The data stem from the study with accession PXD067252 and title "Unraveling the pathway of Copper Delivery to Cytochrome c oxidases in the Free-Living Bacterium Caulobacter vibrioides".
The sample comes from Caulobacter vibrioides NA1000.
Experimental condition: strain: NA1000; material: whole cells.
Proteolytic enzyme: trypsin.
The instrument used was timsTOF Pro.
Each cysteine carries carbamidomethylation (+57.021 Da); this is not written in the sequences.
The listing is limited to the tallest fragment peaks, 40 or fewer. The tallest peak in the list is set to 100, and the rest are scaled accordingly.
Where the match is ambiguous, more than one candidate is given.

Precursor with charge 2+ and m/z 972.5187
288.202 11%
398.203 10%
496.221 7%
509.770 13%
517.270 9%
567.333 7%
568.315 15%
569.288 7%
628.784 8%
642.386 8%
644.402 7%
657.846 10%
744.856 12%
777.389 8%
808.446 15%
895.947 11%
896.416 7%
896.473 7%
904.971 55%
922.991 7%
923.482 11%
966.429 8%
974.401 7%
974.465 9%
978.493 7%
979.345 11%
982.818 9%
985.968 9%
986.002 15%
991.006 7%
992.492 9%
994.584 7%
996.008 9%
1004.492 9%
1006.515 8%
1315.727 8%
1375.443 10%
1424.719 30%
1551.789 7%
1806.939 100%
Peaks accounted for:
- 288.202: y2
- 642.386: y5
- 808.446: b8
- 922.991: y17^2
Sequence: VPVGPATWPQGPDKPEIR 60%